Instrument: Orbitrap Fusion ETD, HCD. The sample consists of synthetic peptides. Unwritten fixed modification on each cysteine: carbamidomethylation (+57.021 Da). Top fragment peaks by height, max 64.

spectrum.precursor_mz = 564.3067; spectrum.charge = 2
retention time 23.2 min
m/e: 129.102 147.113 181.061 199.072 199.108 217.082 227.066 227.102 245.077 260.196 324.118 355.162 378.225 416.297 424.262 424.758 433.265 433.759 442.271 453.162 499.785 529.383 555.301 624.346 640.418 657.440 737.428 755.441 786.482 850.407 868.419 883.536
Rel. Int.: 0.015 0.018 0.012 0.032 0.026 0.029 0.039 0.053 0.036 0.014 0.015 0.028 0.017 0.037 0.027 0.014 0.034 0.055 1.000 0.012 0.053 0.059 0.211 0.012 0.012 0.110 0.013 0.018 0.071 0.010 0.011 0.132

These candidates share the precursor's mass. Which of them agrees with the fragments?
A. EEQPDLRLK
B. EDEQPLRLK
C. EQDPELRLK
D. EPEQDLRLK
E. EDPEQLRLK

Answer: E
Matched b and y ions: 6 for A, 9 for B, 6 for C, 7 for D and 11 for E.

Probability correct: 0.99
Assigned peaks: 442.271 -> y7^2, 555.301 -> p-H2O^2, 883.536 -> y7, 657.440 -> y5, 786.482 -> y6, 529.383 -> y4, 433.759 -> y7-NH3^2, 227.102 -> int. PE, 499.785 -> y8^2, 227.066 -> b2-H2O, 416.297 -> y3, 245.077 -> b2, 433.265 -> y7-H2O^2, 217.082 -> a2, 355.162 -> int. PEQ, 199.108 -> int. PE-CO, 147.113 -> y1, 324.118 -> b3-H2O, 129.102 -> y1-H2O, 260.196 -> y2, 737.428 -> int. PEQLRL, 624.346 -> int. PEQLR, 453.162 -> b4-H2O, 640.418 -> y5-NH3, 868.419 -> b7, 850.407 -> b7-H2O